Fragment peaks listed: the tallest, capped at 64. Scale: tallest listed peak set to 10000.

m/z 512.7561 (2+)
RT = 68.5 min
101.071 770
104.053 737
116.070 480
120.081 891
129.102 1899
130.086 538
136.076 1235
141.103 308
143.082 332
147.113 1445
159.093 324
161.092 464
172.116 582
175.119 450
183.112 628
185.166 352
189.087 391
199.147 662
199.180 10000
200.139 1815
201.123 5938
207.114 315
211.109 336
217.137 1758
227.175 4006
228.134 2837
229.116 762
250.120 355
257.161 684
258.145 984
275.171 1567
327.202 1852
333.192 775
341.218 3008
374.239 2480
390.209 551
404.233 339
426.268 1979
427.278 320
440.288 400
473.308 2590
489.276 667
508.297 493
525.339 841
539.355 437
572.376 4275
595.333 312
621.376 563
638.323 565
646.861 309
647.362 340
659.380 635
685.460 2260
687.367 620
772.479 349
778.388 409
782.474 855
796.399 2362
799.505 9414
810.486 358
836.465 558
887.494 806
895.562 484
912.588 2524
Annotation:
- 129.102: y1-H2O
- 130.086: y1-NH3
- 136.076: Imm-Y
- 147.113: y1
- 159.093: Imm-W
- 201.123: a2
- 211.109: b2-H2O
- 229.116: b2
- 258.145: a3
- 333.192: y2
- 404.233: y3
- 638.323: y5
- 778.388: y7-H2O
- 796.399: y7
Match: DLGTYAAWK
Probability: 99%
Molecular formula: C48H69N11O14
Error: -4.8 ppm
Bonds covered: 5 of 8
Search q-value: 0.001
Residues whose order the peaks leave open: D1-L2, G3-T4, Y5-A6
Likely also present: ILNIVVVQK [z=2] - b2 227.175, y2 275.171, b3 341.218, y3 374.239, y4 473.308, y5 572.376, y6 685.460, y7 799.505, y8 912.588

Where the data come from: Digest: trypsin. Fragmentation was carried out by HCD, with Orbitrap Exploris 480 as the instrument.